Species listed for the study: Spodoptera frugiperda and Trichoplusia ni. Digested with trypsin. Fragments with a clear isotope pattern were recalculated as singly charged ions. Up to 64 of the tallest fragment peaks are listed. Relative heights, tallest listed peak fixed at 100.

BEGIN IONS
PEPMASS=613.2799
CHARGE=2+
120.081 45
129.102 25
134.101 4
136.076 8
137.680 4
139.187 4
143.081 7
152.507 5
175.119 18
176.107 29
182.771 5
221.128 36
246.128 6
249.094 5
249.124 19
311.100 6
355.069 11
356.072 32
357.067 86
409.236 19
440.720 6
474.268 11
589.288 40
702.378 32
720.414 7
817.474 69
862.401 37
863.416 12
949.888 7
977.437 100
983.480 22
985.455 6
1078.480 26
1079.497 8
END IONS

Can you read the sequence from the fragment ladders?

For the precursor at m/z 613.2799 in charge state 2+, the neutral mass is 1224.545 Da.

y ions read from the C-terminal end; the starting point is water plus a proton (19.018):
y1 175.119: +156.101 = R
y ion 474.268: +299.149 = possibly L/I + W (order not shown)
y ion 589.288: +115.020 = D
y ion 702.378: +113.090 = L/I
y ion 862.401: +160.023 = C(+57.02)
y ion 977.437: +115.036 = D
y ion 1078.480: +101.043 = T
Remaining mass between the last y ion and MH+: 147.07 = F

Sequence with mass gaps: FTDC[Carbamidomethyl]LD[gap 299.149]R. Read L as L or I.

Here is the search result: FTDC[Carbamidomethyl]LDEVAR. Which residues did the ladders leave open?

EVA accounts for the 299.149 gap (calc. 299.148).
Its calculated mass is 1224.544 Da, and the precursor gives 1224.545.

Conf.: 0.99
Identified fragments: {"y1": 175.119, "y4": 474.268, "y5": 589.288, "y6": 702.378, "y7": 862.401, "y8": 977.437, "y9": 1078.480, "b2": 249.124, "a2": 221.128, "immonium F": 120.081}